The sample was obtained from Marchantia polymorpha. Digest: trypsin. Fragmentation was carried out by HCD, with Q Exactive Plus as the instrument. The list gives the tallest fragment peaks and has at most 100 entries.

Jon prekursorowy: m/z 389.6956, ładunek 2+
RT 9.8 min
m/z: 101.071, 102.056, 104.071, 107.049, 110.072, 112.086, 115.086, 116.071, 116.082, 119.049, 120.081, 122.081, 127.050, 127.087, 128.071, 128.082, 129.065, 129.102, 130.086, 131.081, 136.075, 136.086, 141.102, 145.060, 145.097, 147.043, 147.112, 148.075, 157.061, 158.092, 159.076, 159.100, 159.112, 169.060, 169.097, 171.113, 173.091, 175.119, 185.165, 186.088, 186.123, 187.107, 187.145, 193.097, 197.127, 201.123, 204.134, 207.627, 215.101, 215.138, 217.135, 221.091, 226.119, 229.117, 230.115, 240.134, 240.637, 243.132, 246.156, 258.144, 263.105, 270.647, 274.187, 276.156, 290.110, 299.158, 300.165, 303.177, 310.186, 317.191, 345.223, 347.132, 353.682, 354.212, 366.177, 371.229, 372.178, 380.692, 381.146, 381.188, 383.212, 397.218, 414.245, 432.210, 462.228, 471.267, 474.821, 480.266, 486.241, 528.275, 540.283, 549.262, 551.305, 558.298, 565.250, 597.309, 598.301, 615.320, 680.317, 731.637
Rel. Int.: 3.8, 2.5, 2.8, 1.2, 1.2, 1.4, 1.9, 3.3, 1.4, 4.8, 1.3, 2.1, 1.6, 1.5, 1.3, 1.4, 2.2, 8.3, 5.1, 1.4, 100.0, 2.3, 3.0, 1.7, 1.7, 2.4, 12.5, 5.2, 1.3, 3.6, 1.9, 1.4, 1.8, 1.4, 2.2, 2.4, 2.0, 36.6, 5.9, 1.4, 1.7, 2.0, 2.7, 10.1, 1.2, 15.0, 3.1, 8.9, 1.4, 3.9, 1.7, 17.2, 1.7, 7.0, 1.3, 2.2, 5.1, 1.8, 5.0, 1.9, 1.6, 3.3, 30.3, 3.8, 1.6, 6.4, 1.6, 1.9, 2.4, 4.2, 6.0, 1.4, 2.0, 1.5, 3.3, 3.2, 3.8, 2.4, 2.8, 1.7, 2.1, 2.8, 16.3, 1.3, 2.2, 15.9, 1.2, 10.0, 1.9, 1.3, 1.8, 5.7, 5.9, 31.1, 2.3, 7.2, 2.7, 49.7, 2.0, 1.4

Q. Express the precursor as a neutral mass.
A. M = (m/z − 1.00728) × 2 = 777.377 Da.

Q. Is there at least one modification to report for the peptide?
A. None.

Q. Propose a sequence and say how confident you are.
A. YGSGPAAR [99%]

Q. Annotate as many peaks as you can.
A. 112.086 -> immonium R-NH3; 127.050 -> internal GS-H2O; 136.075 -> immonium Y; 141.102 -> internal PA-CO; 145.060 -> internal GS; 158.092 -> y1-NH3; 169.097 -> internal PA; 175.119 -> y1; 193.097 -> a2; 207.627 -> y4 2+; 221.091 -> b2; 226.119 -> internal GPA; 240.134 -> internal PAA; 246.156 -> y2; 270.647 -> y6-H2O 2+; 290.110 -> b3-H2O; 299.158 -> y7-H2O 2+; 300.165 -> y3-NH3; 317.191 -> y3; 347.132 -> b4-H2O; 380.692 -> precursor-H2O 2+; 397.218 -> y4-NH3; 414.245 -> y4; 471.267 -> y5; 540.283 -> y6-H2O; 558.298 -> y6; 597.309 -> y7-H2O; 615.320 -> y7

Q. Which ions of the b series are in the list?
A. b2.

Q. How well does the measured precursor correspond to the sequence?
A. The deviation from the calculated m/z of 389.6958 is -0.4 ppm.

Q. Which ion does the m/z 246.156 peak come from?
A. The ion at m/z 246.156 is y2, corresponding to the last 2 residues (AR), charge 1+.

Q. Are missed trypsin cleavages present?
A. No missed cleavages.